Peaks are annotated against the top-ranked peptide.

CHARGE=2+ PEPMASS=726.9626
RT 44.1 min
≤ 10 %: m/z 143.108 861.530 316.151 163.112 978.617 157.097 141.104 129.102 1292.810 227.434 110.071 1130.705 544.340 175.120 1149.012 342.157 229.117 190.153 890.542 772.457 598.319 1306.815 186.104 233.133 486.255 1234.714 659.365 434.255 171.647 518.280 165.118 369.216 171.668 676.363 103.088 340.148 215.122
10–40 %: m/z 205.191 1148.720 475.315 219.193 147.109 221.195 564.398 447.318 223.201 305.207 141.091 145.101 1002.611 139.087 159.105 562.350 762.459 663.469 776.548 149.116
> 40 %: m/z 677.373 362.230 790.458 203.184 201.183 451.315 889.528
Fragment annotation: 451.315 is y1 +K[iTRAQ8plex]; 564.398 is y2 +L; 663.469 is y3 +V; 776.548 is y4 +L; 978.617 is y6 +SD; 362.230 is b1 +[iTRAQ8plex]-G; 475.315 is b2 +I; 562.350 is b3 +S; 677.373 is b4 +D; 790.458 is b5 +L; 889.528 is b6 +V; 1002.611 is b7 +L; 544.340 is b3-H2O; 659.365 is b4-H2O; 772.457 is b5-H2O; 447.318 is a2; 762.459 is a5; 861.530 is a6; 229.117 is internal DL; 316.151 is internal ISD
Peptide call: [iTRAQ8plex]-GISDLVLK[iTRAQ8plex]
Confidence: confident, 99%
Calculated monoisotopic mass: 1451.9173 Da; Mass error: -4.6 ppm; Matched intensity: 50%; Backbone bonds with an ion: 7 of 7; Measured neutral mass: 1451.911 Da; Residues the ladder does not order: none

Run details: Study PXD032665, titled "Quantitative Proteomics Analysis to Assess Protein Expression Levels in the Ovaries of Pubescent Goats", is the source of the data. The sample was taken from Capra hircus. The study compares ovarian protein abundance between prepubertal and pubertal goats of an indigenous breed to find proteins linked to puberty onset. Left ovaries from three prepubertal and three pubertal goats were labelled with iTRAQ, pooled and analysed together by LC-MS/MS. Experimental condition: strain: Anhui white goat; material: ovary; itraq mix: prepubertal and pubertal ovaries. The protein sample was treated with trypsin for digestion. MS used: Q Exactive HF.